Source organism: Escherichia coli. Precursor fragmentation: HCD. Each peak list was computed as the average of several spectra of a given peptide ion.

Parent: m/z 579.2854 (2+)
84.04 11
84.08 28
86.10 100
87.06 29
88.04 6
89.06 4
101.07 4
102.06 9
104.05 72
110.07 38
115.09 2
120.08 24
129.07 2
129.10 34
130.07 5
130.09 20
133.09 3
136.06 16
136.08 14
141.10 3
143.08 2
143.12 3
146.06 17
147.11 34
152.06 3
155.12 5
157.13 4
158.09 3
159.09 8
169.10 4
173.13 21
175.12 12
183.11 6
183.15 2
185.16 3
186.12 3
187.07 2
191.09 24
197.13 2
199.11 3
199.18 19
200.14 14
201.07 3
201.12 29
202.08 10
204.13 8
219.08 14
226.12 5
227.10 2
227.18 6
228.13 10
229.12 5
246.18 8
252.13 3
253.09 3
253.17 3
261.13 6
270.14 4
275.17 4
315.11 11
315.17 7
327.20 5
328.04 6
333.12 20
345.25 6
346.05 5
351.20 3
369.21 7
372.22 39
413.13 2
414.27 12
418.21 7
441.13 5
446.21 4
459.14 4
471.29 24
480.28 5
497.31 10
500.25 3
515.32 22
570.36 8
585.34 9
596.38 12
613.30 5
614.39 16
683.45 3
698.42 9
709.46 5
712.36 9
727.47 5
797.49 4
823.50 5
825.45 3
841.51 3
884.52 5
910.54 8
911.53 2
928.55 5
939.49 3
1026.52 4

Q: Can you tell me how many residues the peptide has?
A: The peptide is 10 residues long.

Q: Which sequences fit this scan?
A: MSNLVTS(ph)VVK (confidence 0.90) or MSNLVT(ph)SVVK (confidence 0.10)
Too few site-determining ions to place the modification firmly.

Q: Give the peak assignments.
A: 147.11 -> y1+, 246.18 -> y2+, 345.25 -> y3+, 613.30 -> y5+, 712.36 -> y6+, 825.45 -> y7+, 939.49 -> y8+, 1026.52 -> y9+, 219.08 -> b2+, 333.12 -> b3+, 446.21 -> b4+, 129.10 -> y1-H2O+, 130.09 -> y1-NH3+, 414.27 -> y4-H3PO4+, 515.32 -> y5-H3PO4+, 614.39 -> y6-H3PO4+, 727.47 -> y7-H3PO4+, 841.51 -> y8-H3PO4+, 928.55 -> y9-H3PO4+, 201.07 -> b2-H2O+, 315.11 -> b3-H2O+, 191.09 -> a2+, 418.21 -> a4+, 315.17 -> int. SNL, 327.20 -> int. NLV, 84.08 -> imm(K-NH3), 86.10 -> imm(L/I), 87.06 -> imm(N), 104.05 -> imm(M)

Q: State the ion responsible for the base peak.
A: Peak at m/z 86.10, assigned imm(L/I): the immonium ion of leucine or isoleucine.

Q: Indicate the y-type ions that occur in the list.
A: y1, y2, y3, y5, y6, y7, y8 and y9.